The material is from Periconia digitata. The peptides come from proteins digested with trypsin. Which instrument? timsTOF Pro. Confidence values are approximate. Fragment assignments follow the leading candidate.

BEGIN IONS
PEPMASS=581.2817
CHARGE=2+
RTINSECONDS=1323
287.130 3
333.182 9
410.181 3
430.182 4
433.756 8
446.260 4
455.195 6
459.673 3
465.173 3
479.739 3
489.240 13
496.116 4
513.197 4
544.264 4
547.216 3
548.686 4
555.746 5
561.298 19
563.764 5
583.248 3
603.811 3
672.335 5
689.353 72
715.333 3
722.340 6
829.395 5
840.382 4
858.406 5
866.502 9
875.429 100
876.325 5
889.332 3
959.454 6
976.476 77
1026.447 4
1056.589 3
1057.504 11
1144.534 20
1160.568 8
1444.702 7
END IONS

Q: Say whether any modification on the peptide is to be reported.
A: No reportable modification.

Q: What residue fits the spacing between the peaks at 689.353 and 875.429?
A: Gap: 186.076 | Match: tryptophan (W) | Residue mass: 186.079

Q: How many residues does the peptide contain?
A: 10 amino acid residues.

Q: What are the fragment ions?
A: b(3) (287.130); y(3) (333.182); y(4) (446.260); b(4)-18 (455.195); y(8)-18^2 (479.739); y(5)-17 (544.264); y(5) (561.298); b(5)-18 (583.248); y(6)-17 (672.335); y(6) (689.353); b(7) (829.395); y(7)-17 (858.406); y(7) (875.429); y(8)-17 (959.454); y(8) (976.476)

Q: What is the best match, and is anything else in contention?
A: NATWQDITGR
Probability: 99%

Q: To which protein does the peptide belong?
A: Probable lysosomal cobalamin transporter (PDIGIT_LOCUS2141, A0A9W4U677), residues 565 to 574.

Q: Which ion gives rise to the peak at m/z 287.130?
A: The peak at m/z 287.130 comes from b(3), that is, the first 3 residues (NAT), charge 1+.

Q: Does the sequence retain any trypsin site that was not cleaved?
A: No, none.

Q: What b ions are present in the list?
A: b3 and b7.